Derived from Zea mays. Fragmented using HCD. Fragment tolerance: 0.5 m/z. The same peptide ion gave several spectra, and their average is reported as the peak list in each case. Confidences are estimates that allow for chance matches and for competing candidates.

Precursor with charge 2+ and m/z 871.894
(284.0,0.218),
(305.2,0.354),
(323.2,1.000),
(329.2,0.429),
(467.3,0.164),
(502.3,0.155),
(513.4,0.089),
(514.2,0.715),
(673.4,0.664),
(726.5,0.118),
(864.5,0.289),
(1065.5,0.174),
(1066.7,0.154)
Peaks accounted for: b5-NH3 = 514.2; y6 = 673.4; y9 = 1065.5; y4 = 502.3; b5-H2O = 513.4
Sequence: QVGMDFDNYGNLQNK
Match confidence: low